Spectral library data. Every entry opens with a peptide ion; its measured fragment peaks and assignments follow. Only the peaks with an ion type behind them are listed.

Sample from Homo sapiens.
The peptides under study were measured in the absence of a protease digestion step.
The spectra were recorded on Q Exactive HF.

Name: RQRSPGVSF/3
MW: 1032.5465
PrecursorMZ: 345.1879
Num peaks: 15
72.081 20 immonium V
84.045 4 immonium Q-NH3
101.071 2 immonium Q
112.087 2 immonium R-NH3
120.081 100 immonium F
166.086 47 y1
221.138 2 b3++
253.118 6 y2
264.655 4 b4++
341.691 19 b6++
391.225 4 b7++
425.737 4 b8-H2O++
434.742 3 b8++
511.273 3 b4-NH3
665.347 5 b6-NH3
ID confidence: 0.95

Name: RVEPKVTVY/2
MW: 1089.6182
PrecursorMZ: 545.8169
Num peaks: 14
84.045 22 immonium E-H2O
84.081 100 immonium K-NH3
102.055 6 immonium E
112.087 6 immonium R-NH3
136.076 61 immonium Y
182.081 30 y1
281.149 11 y2
346.217 25 b6-H2O++
385.219 25 b3
396.740 10 b7-H2O++
405.744 11 b7++
610.369 24 b5
681.441 15 a6
709.429 13 b6
ID confidence: 0.98

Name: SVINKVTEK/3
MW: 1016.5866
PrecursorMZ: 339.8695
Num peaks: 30
72.081 40 immonium V
74.061 14 y1++
84.045 10 immonium E-H2O
84.081 46 immonium K-NH3
86.097 100 immonium L/I
87.056 13 immonium N
101.108 2 immonium K
102.055 4 immonium E
129.102 57 y1-H2O
130.086 13 y1-NH3
147.113 19 y1
159.113 92 a2
187.107 8 b2
200.139 2 internal IN-CO
228.134 3 internal IN
228.171 2 internal KV
243.146 5 internal NK
258.144 4 y2-H2O
276.155 2 y2
342.215 4 internal NKV
351.195 2 y6-NH3++
359.194 2 y3-H2O
359.709 3 y6++
377.203 11 y3
416.249 2 y7++
458.261 2 y4-H2O
476.272 9 y4
604.365 7 y5
701.382 2 y6-NH3
718.409 11 y6
ID confidence: 0.99

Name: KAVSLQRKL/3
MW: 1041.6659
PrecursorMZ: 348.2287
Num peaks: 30
84.045 3 immonium Q-NH3
84.081 100 immonium K-NH3
86.097 58 immonium L/I
101.071 2 immonium Q
101.108 2 a1
112.087 1 immonium R-NH3
132.102 2 y1
183.113 4 b2-NH3
184.618 1 b4-H2O++
258.144 2 internal AVS
282.180 2 b3-NH3
305.191 1 b6-H2O++
329.223 2 y5++
342.553 2 parent-NH3+++
368.229 1 b4-H2O
369.212 3 b4-NH3
372.739 5 y6++
386.238 2 b4
413.264 2 y7-H2O++
416.297 3 y3
422.274 2 y7++
457.792 2 y8++
485.283 1 internal SLQR
526.348 1 y4-H2O
527.330 3 y4-NH3
544.356 9 y4
657.439 4 y5
727.445 3 y6-NH3
744.470 18 y6
783.478 1 b7
ID confidence: 0.99

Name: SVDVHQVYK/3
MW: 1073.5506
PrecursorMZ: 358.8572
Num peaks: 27
84.045 4 immonium Q-NH3
84.081 33 immonium K-NH3
88.039 3 immonium D
101.071 2 immonium Q
110.071 42 immonium H
129.102 31 y1-H2O
130.086 20 y1-NH3
136.076 42 immonium Y
147.113 21 y1
159.113 100 a2
187.107 31 b2
215.102 3 internal VD
228.133 2 internal QV
237.134 3 internal VH
266.124 13 internal HQ
310.175 9 y2
329.170 2 y5-NH3++
337.684 13 y5++
352.161 10 internal DVH
365.193 7 internal VHQ
387.219 2 y6++
409.243 3 y3
444.733 5 y7++
480.219 11 internal DVHQ
520.277 4 y4-NH3
537.303 5 y4
674.362 9 y5
ID confidence: 0.99